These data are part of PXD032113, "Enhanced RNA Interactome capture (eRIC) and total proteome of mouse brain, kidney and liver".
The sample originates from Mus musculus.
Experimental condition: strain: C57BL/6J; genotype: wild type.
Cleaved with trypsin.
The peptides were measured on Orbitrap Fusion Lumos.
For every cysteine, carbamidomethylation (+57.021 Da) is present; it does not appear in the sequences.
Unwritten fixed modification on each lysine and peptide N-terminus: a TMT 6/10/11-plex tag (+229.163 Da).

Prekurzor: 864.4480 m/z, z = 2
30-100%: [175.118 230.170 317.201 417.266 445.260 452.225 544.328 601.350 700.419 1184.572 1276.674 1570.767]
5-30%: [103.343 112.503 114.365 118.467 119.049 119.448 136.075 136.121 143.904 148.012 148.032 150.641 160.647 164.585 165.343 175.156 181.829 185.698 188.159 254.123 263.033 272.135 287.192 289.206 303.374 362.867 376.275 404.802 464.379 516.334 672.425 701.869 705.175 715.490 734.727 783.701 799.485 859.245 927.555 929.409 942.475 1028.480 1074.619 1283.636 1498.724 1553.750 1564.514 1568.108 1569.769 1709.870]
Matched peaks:
230.17	cleaved tag
452.23	y3
700.42	b5
601.35	b4
445.26	b2
1184.57	y10
175.12	y1
544.33	b3
317.20	b1
417.27	a2
1276.67	b10
1283.64	y11
1028.48	y8
799.49	b6
927.56	b7
672.43	a5
136.08	imm(Y)
516.33	a3
1074.62	b8
929.41	y7
289.21	a1
272.14	y2-NH3
Best candidate: SQVGVVQFSDYNR - very strong, 99%
Chemical formula: C73[13C]4H119N20[15N]O24
Theoretical neutral mass: 1726.8841 Da
Precursor mass error: -1.6 ppm
Share of listed intensity explained: 60%
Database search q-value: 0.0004
From protein: Collagen alpha-5(VI) chain (Col6a5, A6H584)
Order not shown by the fragments: S9-D10, Y11-N12